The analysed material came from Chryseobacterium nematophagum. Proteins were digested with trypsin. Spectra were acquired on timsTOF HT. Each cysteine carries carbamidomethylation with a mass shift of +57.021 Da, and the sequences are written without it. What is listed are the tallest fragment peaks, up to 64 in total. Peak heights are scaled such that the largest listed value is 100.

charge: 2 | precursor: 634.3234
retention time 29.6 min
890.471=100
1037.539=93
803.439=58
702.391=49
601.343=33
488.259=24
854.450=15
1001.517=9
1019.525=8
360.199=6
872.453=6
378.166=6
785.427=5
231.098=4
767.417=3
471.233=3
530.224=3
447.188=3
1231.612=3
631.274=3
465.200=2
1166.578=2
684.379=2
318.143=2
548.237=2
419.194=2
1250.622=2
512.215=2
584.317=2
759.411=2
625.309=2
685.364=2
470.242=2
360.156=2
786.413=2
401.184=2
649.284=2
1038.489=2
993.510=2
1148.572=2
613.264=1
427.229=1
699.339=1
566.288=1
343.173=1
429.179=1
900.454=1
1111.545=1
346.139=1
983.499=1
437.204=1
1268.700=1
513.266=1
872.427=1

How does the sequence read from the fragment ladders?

Precursor m/z = 634.3234, charge = 2+, neutral mass = 1266.632 Da.

The y ions, taken from the C-terminus, build up from water plus a proton (19.018):
y ion 360.199: +341.181 = an unread stretch
y ion 488.259: +128.060 = Q
y ion 601.343: +113.084 = L/I
y ion 702.391: +101.048 = T
y ion 803.439: +101.048 = T
y ion 890.471: +87.032 = S
y ion 1037.539: +147.068 = F
y ion 1166.578: +129.039 = E
Remaining mass between the last y ion and MH+: 101.06 = T

b series (read from the N-terminus; start 1.007, a proton):
b2 231.098: +230.091 = perhaps E + T, or M + V (order unknown)
b3 378.166: +147.068 = F
b4 465.200: +87.034 = S

The steps fix TEFSTTLQ<341.181>, where a mass stands for residues that they leave open. I and L are not distinguished.

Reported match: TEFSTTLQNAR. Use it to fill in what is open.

341.181 = NAR (calculated 341.181)
Whole peptide: calculated 1266.620 Da, measured 1266.632.

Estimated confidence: 99%
Fragment annotation: 360.199 (y_3), 488.259 (y_4), 601.343 (y_5), 702.391 (y_6), 803.439 (y_7), 890.471 (y_8), 1037.539 (y_9), 1166.578 (y_10), 231.098 (b_2), 378.166 (b_3), 465.200 (b_4), 343.173 (y_3-NH3), 471.233 (y_4-NH3), 584.317 (y_5-NH3), 684.379 (y_6-H2O), 685.364 (y_6-NH3), 785.427 (y_7-H2O), 786.413 (y_7-NH3), 872.453 (y_8-H2O), 1019.525 (y_9-H2O), 1148.572 (y_10-H2O), 360.156 (b_3-H2O), 447.188 (b_4-H2O), 548.237 (b_5-H2O), 649.284 (b_6-H2O), 437.204 (a_4), 625.309 (parent-H2O 2+), 427.229 (int LQNA)